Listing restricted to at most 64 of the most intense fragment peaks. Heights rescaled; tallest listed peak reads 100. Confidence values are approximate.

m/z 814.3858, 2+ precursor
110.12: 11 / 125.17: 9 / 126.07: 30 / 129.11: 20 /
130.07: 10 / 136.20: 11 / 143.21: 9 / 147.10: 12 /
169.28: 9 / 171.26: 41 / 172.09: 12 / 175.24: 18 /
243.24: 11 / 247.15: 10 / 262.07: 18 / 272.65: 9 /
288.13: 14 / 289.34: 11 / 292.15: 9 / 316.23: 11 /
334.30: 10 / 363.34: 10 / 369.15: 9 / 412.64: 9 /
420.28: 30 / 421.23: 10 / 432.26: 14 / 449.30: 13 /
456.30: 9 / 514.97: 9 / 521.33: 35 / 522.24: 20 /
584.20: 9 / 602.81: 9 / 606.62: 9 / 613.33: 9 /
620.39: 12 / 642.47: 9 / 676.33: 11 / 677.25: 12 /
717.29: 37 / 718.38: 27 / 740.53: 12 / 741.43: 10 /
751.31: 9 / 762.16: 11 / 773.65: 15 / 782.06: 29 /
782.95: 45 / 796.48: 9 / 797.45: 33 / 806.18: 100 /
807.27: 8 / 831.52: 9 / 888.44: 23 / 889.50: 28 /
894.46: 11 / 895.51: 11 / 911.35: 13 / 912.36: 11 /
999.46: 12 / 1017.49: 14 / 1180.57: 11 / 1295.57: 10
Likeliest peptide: (ac)-KYDYQGNPVTGTDK
Reliability: 0.85
Other contenders: n/a
Formula: C71H106N18O26 | Calculated mass: 1626.7526 Da | Error: +2.8 ppm | Share of listed intensity explained: 38% | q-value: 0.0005 | Observed mass: 1626.757 Da | Order taken from the database: Y4-Q5
Labelled peaks:
110.12: 11 "none" / 125.17: 9 "none" / 126.07: 30 "none" / 129.11: 20 "y1-H2O" /
130.07: 10 "none" / 136.20: 11 "immonium Y" / 143.21: 9 "a1" / 147.10: 12 "y1" /
169.28: 9 "none" / 171.26: 41 "b1" / 172.09: 12 "none" / 175.24: 18 "none" /
243.24: 11 "none" / 247.15: 10 "none" / 262.07: 18 "y2" / 272.65: 9 "none" /
288.13: 14 "none" / 289.34: 11 "none" / 292.15: 9 "none" / 316.23: 11 "b2-H2O" /
334.30: 10 "b2" / 363.34: 10 "y3" / 369.15: 9 "none" / 412.64: 9 "none" /
420.28: 30 "y4" / 421.23: 10 "none" / 432.26: 14 "b3-NH3" / 449.30: 13 "b3" /
456.30: 9 "none" / 514.97: 9 "none" / 521.33: 35 "y5" / 522.24: 20 "none" /
584.20: 9 "a4" / 602.81: 9 "none" / 606.62: 9 "none" / 613.33: 9 "none" /
620.39: 12 "y6" / 642.47: 9 "none" / 676.33: 11 "none" / 677.25: 12 "none" /
717.29: 37 "y7" / 718.38: 27 "none" / 740.53: 12 "b5" / 741.43: 10 "none" /
751.31: 9 "none" / 762.16: 11 "none" / 773.65: 15 "none" / 782.06: 29 "none" /
782.95: 45 "none" / 796.48: 9 "none" / 797.45: 33 "b6" / 806.18: 100 "none" /
807.27: 8 "none" / 831.52: 9 "y8" / 888.44: 23 "y9" / 889.50: 28 "none" /
894.46: 11 "b7-NH3" / 895.51: 11 "none" / 911.35: 13 "b7" / 912.36: 11 "none" /
999.46: 12 "none" / 1017.49: 14 "none" / 1180.57: 11 "none" / 1295.57: 10 "none"

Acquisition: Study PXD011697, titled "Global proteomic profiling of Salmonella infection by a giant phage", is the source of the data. The sample material stems from Salmonella phage SPN3US. Conditions of this sample: material: cells; medium: M9CA medium with glucose. Digest: trypsin. Analysis was carried out on Orbitrap Fusion Lumos. Fragment m/z values are accurate only to about 0.5.